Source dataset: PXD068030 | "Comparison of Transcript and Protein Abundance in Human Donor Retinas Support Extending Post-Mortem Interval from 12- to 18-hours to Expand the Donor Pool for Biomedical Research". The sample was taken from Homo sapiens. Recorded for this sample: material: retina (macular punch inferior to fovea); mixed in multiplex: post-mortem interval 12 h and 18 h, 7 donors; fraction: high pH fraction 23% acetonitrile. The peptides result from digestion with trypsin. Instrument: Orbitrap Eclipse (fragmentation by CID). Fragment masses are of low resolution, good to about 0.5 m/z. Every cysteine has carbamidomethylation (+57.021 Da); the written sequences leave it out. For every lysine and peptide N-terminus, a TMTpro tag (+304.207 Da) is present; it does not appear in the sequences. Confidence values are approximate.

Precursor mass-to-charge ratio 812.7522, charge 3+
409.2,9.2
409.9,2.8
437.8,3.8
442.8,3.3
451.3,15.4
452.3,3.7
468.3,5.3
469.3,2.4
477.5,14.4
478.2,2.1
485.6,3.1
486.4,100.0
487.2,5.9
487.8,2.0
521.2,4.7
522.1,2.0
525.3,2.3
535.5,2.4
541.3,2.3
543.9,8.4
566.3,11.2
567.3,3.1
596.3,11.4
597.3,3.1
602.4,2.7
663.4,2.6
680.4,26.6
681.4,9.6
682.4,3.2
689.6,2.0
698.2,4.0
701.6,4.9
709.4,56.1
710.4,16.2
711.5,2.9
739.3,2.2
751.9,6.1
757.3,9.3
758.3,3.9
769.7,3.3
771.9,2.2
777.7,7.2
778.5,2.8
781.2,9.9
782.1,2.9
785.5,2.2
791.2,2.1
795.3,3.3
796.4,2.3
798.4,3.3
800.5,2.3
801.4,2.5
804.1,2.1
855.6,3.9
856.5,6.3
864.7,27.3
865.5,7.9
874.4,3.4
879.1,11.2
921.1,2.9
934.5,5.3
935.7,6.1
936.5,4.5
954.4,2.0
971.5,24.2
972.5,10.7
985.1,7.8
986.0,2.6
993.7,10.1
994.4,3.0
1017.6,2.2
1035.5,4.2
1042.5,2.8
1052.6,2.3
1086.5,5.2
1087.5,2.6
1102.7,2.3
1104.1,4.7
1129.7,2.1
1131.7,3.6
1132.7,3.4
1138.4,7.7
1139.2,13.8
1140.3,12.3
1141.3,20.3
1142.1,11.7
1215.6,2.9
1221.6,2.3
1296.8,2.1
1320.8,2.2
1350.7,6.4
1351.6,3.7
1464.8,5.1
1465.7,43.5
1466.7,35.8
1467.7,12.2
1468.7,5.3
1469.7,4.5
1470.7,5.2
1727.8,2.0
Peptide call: YGAIPQTWEDPGHNDK
Probability correct: 99%
Runners-up: none
Modified residues: only the fixed ones | Calculated mass: 2435.2367 Da | Intensity explained: 62% | Cleavages seen: 14 of 15 | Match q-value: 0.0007 | Precursor neutral mass: 2435.235 Da | Cleavage: one end was not made by the enzyme | Residues the ladder does not order: P5-Q6
Assignments: y1 at 451.3, y2 at 566.3, y3 at 680.4, y4²⁺ at 409.2, y5 at 874.4, y6 at 971.5, y6²⁺ at 486.4, y7 at 1086.5, y7²⁺ at 543.9, y8 at 1215.6, y10²⁺ at 751.9, y12 at 1727.8, y12²⁺ at 864.7, y13²⁺ at 921.1, b1 at 468.3, b2 at 525.3, b3 at 596.3, b4 at 709.4, b6 at 934.5, b7 at 1035.5, b8 at 1221.6, b9 at 1350.7, b10 at 1465.7, b13²⁺ at 879.1, b15²⁺ at 993.7, y3-NH3 at 663.4, y6-NH3 at 954.4, b7-H2O at 1017.6, y1 M+1 at 452.3, y2 M+1 at 567.3, b3 M+1 at 597.3, y3 M+1 at 681.4, b4 M+1 at 710.4, y6 M+1 at 972.5, y7 M+1 at 1087.5, b9 M+1 at 1351.6, b10 M+1 at 1466.7